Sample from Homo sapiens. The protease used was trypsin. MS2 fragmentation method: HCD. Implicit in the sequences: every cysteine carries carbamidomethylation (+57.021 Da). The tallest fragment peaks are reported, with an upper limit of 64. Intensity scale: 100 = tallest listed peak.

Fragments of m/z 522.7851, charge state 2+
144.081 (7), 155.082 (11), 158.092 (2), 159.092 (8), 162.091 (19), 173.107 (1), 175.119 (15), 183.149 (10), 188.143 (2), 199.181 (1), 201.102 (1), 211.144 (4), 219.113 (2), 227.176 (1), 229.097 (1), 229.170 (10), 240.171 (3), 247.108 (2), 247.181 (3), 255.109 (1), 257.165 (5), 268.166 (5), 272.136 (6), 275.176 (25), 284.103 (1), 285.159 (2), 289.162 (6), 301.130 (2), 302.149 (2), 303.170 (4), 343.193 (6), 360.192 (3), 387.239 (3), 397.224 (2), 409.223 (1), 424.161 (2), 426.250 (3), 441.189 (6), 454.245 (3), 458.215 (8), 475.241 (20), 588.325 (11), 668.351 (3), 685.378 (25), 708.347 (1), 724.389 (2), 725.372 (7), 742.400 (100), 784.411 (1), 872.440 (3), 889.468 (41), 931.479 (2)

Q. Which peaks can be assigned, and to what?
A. 742.400 -> y6, 889.468 -> y7, 275.176 -> a2, 685.378 -> y5, 475.241 -> y3, 175.119 -> y1, 588.325 -> y4, 155.082 -> int(GP), 183.149 -> int(PI-CO), 458.215 -> y3-NH3, 159.092 -> W immonium, 725.372 -> y6-NH3, 343.193 -> y5²⁺, 272.136 -> y2-NH3, 289.162 -> y2, 268.166 -> int(GPI), 303.170 -> b2, 211.144 -> int(PI), 668.351 -> y5-NH3, 454.245 -> int(GPIW), 360.192 -> b3, 872.440 -> y7-NH3, 158.092 -> y1-NH3, 301.130 -> int(WN), 302.149 -> int(FGP), 397.224 -> int(PIW), 285.159 -> b2-H2O

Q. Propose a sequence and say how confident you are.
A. [+42.0106]-IFGPIWNR
Confidence: 99%

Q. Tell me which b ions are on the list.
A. b2 and b3.